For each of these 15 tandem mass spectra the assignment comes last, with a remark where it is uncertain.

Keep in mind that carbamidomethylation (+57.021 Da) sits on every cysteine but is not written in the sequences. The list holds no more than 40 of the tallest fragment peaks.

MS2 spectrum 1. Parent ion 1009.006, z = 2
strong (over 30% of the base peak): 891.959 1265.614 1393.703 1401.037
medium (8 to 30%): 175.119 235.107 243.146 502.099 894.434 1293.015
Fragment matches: 175.119 = y1+, 235.107 = b2+, 243.146 = internal-GGK, 891.959 = y16++, 894.434 = y8+, 1265.614 = y11+, 1393.703 = y12+
Best candidate: SFFGGKKEELTVTETGMR, probability 0.90

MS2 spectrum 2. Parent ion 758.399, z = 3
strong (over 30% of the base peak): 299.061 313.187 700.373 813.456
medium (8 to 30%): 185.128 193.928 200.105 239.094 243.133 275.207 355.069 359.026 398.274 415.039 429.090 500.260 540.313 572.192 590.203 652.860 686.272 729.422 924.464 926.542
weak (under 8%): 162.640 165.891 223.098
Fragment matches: 185.128 = b2+, 275.207 = y2+, 313.187 = b3+, 924.464 = y16++, 926.542 = y8-H2O+
Best candidate: LAQLVSECGNKEVLEQAEKK, probability 0.60; or another sequence or form, probability 0.40

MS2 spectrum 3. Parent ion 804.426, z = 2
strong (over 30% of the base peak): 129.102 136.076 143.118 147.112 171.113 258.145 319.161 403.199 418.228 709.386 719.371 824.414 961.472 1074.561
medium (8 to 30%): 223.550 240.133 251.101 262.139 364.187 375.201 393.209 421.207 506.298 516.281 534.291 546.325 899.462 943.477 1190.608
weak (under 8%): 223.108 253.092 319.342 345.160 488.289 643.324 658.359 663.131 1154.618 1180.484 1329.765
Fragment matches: 129.102 = y1-H2O+, 136.076 = immonium Y, 143.118 = a2+, 147.112 = y1+, 171.113 = b2+, 223.108 = internal-SY-CO, 240.133 = b3-H2O+, 251.101 = internal-SY, 253.092 = internal-HD, 258.145 = b3+, 262.139 = y2+, 319.161 = y3+, 364.187 = internal-ISY, 403.199 = b4-H2O+, 418.228 = y4+, 421.207 = b4+, 506.298 = a5+, 516.281 = b5-H2O+, 534.291 = b5+, 546.325 = y5+, 709.386 = y6+, 719.371 = y12++, 824.414 = y7+, 899.462 = b8+, 961.472 = y8+, 1074.561 = y9+, 1190.608 = b10+
Best candidate: GISYLLHDYKVGDK, probability 0.99

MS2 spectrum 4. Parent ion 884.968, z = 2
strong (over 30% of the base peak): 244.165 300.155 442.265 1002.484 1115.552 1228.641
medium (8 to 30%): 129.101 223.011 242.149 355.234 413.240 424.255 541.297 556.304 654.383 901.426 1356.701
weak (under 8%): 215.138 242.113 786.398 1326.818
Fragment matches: 129.101 = y1-H2O+, 215.138 = internal-IT, 242.149 = internal-LQ, 244.165 = y2+, 300.155 = b3+, 355.234 = internal-LLQ, 413.240 = b4+, 424.255 = y4-H2O+, 442.265 = y4+, 541.297 = b5+, 556.304 = y5+, 654.383 = b6+, 786.398 = y7+, 901.426 = y8+, 1002.484 = y9+, 1115.552 = y10+, 1228.641 = y11+, 1356.701 = y12+
Best candidate: ADLLQLITDETNPTPK, probability 0.99

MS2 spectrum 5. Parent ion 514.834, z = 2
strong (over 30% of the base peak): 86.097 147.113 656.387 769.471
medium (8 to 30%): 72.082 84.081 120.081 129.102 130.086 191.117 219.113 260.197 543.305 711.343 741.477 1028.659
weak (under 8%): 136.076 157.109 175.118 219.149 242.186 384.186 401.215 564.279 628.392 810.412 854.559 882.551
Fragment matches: 84.081 = immonium K-NH3, 86.097 = immonium L/I, 129.102 = y1-H2O+, 130.086 = y1-NH3+, 147.113 = y1+, 242.186 = y2-H2O+, 260.197 = y2+, 543.305 = b4+, 628.392 = a5+, 656.387 = b5+, 741.477 = a6+, 769.471 = b6+, 854.559 = a7+, 882.551 = b7+, 1028.659 = p+
Best candidate: RWSLLIIK, probability 0.99

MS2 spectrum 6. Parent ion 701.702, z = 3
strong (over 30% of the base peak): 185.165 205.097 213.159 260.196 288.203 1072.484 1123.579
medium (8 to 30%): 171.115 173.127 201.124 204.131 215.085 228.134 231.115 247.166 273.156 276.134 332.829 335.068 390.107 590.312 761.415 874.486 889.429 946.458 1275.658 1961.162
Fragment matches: 205.097 = b2+, 273.156 = internal-SGK, 276.134 = b3+, 288.203 = y2+, 1123.579 = y9+
Best candidate: FGAFTLASGKPSPYYIDLR, probability 0.60; or another sequence or form, probability 0.40

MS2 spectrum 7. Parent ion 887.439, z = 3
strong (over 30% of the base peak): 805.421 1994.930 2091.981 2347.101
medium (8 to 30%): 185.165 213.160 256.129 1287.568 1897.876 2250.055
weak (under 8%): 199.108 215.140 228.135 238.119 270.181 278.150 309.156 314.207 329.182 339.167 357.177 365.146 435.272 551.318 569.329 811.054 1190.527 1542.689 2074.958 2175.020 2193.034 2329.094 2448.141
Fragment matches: 185.165 = a2+, 199.108 = internal-TP, 213.160 = b2+, 215.140 = internal-IT, 238.119 = internal-TPG-H2O, 256.129 = internal-TPG, 314.207 = b3+, 357.177 = internal-TPGT, 435.272 = y3+, 551.318 = b6-H2O+, 569.329 = b6+, 805.421 = y7+, 1897.876 = y16+, 1994.930 = y17+, 2074.958 = y18-NH3+, 2091.981 = y18+, 2175.020 = y19-H2O+, 2193.034 = y19+, 2250.055 = y20+, 2329.094 = y21-H2O+, 2347.101 = y21+, 2448.141 = y22+
Best candidate: VITPGTPPPEYMAERTDPASDLFR, probability 0.90

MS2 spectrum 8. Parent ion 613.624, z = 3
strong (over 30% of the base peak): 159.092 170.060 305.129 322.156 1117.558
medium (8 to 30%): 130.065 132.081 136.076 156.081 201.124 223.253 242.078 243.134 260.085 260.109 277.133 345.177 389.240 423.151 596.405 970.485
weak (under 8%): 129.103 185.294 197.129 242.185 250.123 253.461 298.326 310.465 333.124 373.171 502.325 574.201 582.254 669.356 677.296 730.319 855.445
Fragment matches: 136.076 = immonium Y, 159.092 = immonium W, 242.185 = internal-LK, 243.134 = y2-H2O+, 322.156 = a2+, 373.171 = internal-GSDI, 389.240 = y3+, 423.151 = internal-YGSD, 502.325 = y4+, 970.485 = y8+, 1117.558 = y9+
Best candidate: WYGSDIFDESHLKEI, probability 0.90

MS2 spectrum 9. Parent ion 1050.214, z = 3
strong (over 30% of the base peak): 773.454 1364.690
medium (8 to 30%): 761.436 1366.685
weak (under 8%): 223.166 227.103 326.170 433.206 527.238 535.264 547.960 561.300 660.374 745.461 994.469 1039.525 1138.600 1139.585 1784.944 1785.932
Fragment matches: 227.103 = internal-PE, 326.170 = b3-NH3+, 433.206 = internal-VDFA, 535.264 = y4+, 561.300 = b5+, 660.374 = b6+, 745.461 = a7+, 761.436 = y6+, 773.454 = b7+, 1039.525 = y8+, 1138.600 = y9+, 1364.690 = y11+, 1784.944 = b17+, 1785.932 = b17+ iso1
Best candidate: KVDFAVIPVENSIEGSVPEVYDLLMQTR, probability 0.90

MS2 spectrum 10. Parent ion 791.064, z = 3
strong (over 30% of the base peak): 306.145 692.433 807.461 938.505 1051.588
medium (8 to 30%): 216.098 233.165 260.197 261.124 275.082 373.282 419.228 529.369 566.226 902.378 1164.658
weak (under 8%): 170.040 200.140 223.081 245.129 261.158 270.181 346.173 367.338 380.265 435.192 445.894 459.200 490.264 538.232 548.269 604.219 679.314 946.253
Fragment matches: 216.098 = internal-NT, 233.165 = internal-FL-CO, 260.197 = y2+, 261.158 = internal-FL, 270.181 = internal-GVL, 275.082 = internal-NC, 306.145 = b3+, 373.282 = y3+, 419.228 = b4+, 459.200 = internal-LANC, 490.264 = b5+, 529.369 = y5+, 692.433 = y6+, 807.461 = y7+, 938.505 = y8+, 1051.588 = y9+, 1164.658 = y10+
Best candidate: SAFLANCNNTNILMDYGVLLK, probability 0.99

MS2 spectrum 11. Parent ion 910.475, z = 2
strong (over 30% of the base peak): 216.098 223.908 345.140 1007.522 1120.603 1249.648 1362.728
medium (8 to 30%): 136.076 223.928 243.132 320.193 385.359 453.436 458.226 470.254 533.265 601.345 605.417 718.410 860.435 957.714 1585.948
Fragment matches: 216.098 = b2+, 243.132 = internal-EL, 345.140 = b3+, 458.226 = b4+, 533.265 = y5+, 860.435 = y8+, 1007.522 = y9+, 1120.603 = y10+, 1249.648 = y11+, 1362.728 = y12+
Best candidate: SQELLELFDLVEASAR, probability 0.99

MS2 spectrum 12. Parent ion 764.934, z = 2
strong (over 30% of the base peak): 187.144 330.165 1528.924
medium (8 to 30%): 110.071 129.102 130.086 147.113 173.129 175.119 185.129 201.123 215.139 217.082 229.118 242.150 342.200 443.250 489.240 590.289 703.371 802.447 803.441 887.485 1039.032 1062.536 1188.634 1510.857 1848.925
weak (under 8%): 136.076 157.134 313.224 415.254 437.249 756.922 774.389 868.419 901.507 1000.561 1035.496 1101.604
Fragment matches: 129.102 = y1-H2O+, 130.086 = y1-NH3+, 147.113 = y1+, 157.134 = a2+, 185.129 = b2+, 242.150 = b3+, 774.389 = y8+, 887.485 = y9+, 1000.561 = y10+, 1101.604 = y11+, 1188.634 = y12+
Best candidate: ALGVSTIITTAAGPEK, probability 0.99

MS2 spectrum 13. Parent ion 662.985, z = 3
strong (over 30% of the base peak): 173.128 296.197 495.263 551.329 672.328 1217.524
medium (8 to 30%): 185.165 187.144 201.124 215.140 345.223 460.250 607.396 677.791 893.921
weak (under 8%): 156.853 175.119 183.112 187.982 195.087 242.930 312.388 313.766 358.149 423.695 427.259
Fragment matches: 173.128 = a2+, 175.119 = y1+, 183.112 = b2-H2O+, 187.144 = internal-TL-CO, 195.087 = internal-GH, 201.124 = b2+, 215.140 = internal-TL, 296.197 = b3-H2O+, 345.223 = y3+, 358.149 = internal-YGH, 460.250 = y4+, 672.328 = y6+, 677.791 = y12++, 893.921 = y16++, 1217.524 = y11+
Best candidate: VTLVYGHGTEEEPDDVAR, probability 0.90

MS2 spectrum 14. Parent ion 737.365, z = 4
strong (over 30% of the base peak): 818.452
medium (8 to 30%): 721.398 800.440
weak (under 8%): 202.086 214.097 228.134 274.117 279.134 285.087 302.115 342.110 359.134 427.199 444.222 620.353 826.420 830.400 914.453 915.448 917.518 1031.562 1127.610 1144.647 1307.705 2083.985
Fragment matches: 228.134 = internal-LN, 274.117 = a2+, 302.115 = b2+, 359.134 = b3+, 620.353 = y5+, 721.398 = y6+, 800.440 = y7-H2O+, 818.452 = y7+, 917.518 = y8+, 1031.562 = y9+, 1127.610 = y10-NH3+, 1144.647 = y10+, 1307.705 = y11+
Best candidate: WDGIAEDKSAGHDEKYLNVPTFNLAR, probability 0.90

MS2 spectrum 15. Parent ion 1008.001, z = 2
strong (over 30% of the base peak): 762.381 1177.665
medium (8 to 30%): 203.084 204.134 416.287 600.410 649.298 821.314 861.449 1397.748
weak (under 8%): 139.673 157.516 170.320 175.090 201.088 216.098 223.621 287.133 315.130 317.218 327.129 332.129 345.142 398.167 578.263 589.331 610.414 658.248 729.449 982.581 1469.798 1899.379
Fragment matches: 175.090 = a2+, 201.088 = internal-AE, 203.084 = b2+, 204.134 = y2+, 216.098 = internal-NT, 287.133 = internal-NTA, 315.130 = internal-AEN, 317.218 = y3+, 327.129 = internal-ENT-H2O, 332.129 = b3+, 345.142 = internal-ENT, 416.287 = y4+, 578.263 = internal-PFGFE, 589.331 = y11++, 600.410 = y6+, 649.298 = internal-PFGFEA, 658.248 = b7-NH3+, 729.449 = y7+, 821.314 = b8-NH3+, 1177.665 = y11+, 1397.748 = y13+
Best candidate: MAENTAGYPFGFEAIVLGK, probability 0.99

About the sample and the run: Sample species: Nitrososphaera viennensis EN76. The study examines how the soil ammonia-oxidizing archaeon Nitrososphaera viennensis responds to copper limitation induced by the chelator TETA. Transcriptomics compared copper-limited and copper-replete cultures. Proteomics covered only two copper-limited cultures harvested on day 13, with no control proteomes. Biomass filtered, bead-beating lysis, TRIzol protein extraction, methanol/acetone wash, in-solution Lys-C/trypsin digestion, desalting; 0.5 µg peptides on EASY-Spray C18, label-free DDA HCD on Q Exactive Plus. Enzymatic digestion was performed using trypsin. MS/MS acquired on Q Exactive Plus. The software merged each recognised isotope cluster into one peak at charge 1.